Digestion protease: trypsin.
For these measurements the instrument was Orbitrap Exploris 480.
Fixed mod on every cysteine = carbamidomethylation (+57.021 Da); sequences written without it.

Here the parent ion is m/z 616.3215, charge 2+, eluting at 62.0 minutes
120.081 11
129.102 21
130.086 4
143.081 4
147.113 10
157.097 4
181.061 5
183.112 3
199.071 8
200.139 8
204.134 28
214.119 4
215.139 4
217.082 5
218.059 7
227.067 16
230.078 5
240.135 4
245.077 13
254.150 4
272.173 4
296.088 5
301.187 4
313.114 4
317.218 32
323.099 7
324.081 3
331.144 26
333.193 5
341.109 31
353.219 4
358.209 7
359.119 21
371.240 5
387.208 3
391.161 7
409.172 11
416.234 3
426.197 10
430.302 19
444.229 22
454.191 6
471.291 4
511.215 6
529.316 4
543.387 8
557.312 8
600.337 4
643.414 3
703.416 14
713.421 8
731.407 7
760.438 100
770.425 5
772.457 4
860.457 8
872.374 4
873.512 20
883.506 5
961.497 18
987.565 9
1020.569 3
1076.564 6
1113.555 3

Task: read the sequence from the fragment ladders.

Neutral mass 1230.628 Da (precursor m/z 616.3215, 2+).

Start at 19.018 (water plus a proton) and follow the y series from the C-terminus:
y1 147.113: +128.095 = K
y2 204.134: +57.021 = G
y3 317.218: +113.084 = L/I
y4 430.302: +113.084 = L/I
y5 543.387: +113.085 = L/I
y6 703.416: +160.029 = C(+57.02)
y7 760.438: +57.022 = G
y9 987.565: +227.127 = a gap, perhaps A + R, or L/I + N, or Q + V
MH+ - last y ion: 244.07 = a gap, perhaps D + E, or M(+15.99) + P

b series, read from the N-terminus, beginning at a proton (1.007):
b2 245.077: +244.070 = a gap, perhaps D + E, or M(+15.99) + P
b3 359.119: +114.042 = N

Given the precursor mass, the b ion at 359.119 and the y ion at 760.438 break bonds that are 113.09 apart: L/I

What the steps support is [244.070]NLGCLLLGK; they leave the rest open. Read L as L or I.

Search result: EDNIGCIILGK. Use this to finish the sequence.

ED accounts for the 244.070 gap (calc. 244.070).
Peptide mass: 1230.628 Da (calculated).

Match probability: 99%
Fragment matches:
m/z 129.102: y_1-H2O
m/z 130.086: y_1-NH3
m/z 147.113: y_1
m/z 204.134: y_2
m/z 217.082: a_2
m/z 218.059: int(GC)
m/z 227.067: b_2-H2O
m/z 230.078: int(DN)
m/z 245.077: b_2
m/z 317.218: y_3
m/z 331.144: int(IGC)
m/z 341.109: b_3-H2O
m/z 359.119: b_3
m/z 387.208: int(CII)
m/z 430.302: y_4
m/z 444.229: int(IGCI)
m/z 454.191: b_4-H2O
m/z 511.215: b_5-H2O
m/z 543.387: y_5
m/z 703.416: y_6
m/z 760.438: y_7
m/z 987.565: y_9